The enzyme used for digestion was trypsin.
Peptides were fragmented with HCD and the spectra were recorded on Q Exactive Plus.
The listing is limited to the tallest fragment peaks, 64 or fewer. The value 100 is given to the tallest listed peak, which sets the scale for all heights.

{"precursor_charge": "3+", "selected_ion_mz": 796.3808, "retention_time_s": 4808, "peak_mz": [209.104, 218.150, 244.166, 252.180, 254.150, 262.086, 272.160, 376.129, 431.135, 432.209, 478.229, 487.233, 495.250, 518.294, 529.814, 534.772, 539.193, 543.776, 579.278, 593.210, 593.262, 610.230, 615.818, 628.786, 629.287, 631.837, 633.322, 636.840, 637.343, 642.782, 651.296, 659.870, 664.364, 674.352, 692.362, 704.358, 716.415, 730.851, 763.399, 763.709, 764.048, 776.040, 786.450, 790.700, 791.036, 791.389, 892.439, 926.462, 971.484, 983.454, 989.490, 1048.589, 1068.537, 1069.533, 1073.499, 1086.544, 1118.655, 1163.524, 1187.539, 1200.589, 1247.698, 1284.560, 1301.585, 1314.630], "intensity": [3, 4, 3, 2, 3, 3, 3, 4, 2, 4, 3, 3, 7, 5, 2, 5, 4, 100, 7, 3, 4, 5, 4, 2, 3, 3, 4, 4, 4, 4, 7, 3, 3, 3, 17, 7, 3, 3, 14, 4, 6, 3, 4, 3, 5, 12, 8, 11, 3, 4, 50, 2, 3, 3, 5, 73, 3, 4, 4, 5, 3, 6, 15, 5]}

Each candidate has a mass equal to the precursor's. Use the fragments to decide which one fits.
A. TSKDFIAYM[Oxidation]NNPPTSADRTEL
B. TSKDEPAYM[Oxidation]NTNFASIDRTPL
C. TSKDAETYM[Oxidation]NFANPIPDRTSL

Answer: A, TSKDFIAYM[Oxidation]NNPPTSADRTEL. Totals of matched b and y ions: 20 for A, 1 for B and 2 for C.

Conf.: firm
Fragment assignments:
  262.09 M[Oxidation]N internal
  376.13 M[Oxidation]NN internal
  432.21 b4
  478.23 SKDF internal
  495.25 y9^2
  518.29 y4
  534.77 y10-H2O^2
  539.19 YM[Oxidation]NN internal
  543.78 y10^2
  579.28 b5
  633.32 y5
  642.78 b11-NH3^2
  651.30 b11^2
  664.36 a6
  674.35 b6-H2O
  692.36 b6
  704.36 y6
  763.40 b7
  790.70 prec-NH3^3
  791.04 prec-NH3^3 M+1
  791.39 y7
  892.44 y8
  926.46 b8
  971.48 y9-H2O
  989.49 y9
  1068.54 y10-H2O
  1069.53 y10-H2O M+1
  1073.50 b9
  1086.54 y10
  1187.54 b10
  1200.59 y11
  1284.56 b11-NH3
  1301.59 b11
  1314.63 y12